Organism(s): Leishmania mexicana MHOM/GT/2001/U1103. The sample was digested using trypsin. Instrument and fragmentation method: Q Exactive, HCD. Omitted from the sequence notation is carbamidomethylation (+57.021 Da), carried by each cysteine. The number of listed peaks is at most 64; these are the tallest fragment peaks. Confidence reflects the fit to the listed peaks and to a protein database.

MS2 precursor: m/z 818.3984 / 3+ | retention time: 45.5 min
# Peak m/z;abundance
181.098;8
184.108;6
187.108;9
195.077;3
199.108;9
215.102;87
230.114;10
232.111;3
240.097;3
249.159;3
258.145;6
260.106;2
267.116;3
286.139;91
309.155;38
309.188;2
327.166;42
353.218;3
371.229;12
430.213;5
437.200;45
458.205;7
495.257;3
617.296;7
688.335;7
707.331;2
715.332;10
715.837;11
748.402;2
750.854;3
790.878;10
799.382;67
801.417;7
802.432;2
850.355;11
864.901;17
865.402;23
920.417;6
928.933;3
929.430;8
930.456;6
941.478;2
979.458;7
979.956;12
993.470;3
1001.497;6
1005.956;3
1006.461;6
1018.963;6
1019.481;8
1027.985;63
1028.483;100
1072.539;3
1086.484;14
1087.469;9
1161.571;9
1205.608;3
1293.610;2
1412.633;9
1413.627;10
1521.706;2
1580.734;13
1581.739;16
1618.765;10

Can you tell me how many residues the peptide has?
The peptide is 22 residues long.

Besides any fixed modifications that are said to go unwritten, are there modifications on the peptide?
No.

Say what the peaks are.
y3 437.200, y7 850.355, y8 1006.461, y12++ 715.332, y13++ 750.854, y14++ 799.382, y15++ 864.901, y16++ 928.933, y17++ 979.458, y18++ 1027.985, b2 215.102, b3 286.139, y9-NH3 1086.484, y12-NH3 1412.633, y14-NH3 1580.734, y14-NH3++ 790.878, y16-NH3++ 920.417, y18-NH3++ 1019.481, a2 187.108, a3 258.145, int(PT-H2O) 181.098, int(PT) 199.108, int(TQ) 230.114, int(QM-CO) 232.111, int(QM) 260.106, int(PTQ-H2O) 309.155, int(PTQ) 327.166, int(PTQM) 458.205, int(PAPTQ) 495.257, y12++ iso1 715.837, y15++ iso1 865.402, y17++ iso1 979.956, y18++ iso1 1028.483, y12-NH3 iso1 1413.627, y14-NH3 iso1 1581.739

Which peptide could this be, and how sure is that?
1. VDAIPTQMPAPTQPRPNSDMMR [high]

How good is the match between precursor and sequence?
With a calculated m/z of 818.3960, the error comes to +3.0 ppm.